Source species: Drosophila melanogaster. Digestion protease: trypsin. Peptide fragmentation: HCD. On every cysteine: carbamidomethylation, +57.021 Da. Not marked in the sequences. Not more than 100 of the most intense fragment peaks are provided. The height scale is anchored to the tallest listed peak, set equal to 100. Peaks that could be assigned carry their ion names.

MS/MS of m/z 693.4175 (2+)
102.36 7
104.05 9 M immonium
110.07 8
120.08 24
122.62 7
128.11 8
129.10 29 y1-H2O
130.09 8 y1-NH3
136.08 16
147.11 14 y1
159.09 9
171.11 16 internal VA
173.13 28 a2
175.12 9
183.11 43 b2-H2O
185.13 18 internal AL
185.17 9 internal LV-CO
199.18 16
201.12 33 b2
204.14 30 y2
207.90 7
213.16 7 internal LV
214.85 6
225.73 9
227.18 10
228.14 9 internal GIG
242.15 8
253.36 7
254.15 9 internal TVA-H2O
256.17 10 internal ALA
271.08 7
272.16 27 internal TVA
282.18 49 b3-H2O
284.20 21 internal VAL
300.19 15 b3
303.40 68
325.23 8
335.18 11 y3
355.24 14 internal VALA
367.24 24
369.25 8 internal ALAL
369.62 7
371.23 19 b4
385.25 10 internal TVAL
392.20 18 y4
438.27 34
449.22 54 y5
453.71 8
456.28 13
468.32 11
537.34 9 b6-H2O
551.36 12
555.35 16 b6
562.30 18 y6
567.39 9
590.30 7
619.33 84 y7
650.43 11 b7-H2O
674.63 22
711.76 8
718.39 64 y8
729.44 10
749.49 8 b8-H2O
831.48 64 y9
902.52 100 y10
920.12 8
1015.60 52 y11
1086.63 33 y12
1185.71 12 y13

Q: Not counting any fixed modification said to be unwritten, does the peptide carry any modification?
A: No.

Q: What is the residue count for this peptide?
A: 15 residues.

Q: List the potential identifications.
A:
#1 VTVALALVGIGGMGK, firm

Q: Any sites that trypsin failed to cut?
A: Zero.

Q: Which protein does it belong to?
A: Cytochrome c oxidase subunit 7A, mitochondrial (COX7A, Q9VHS2), residues 64 to 78.

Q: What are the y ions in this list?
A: y1, y2, y3, y4, y5, y6, y7, y8, y9, y10, y11, y12 and y13.

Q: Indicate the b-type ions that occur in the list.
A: b2, b3, b4 and b6.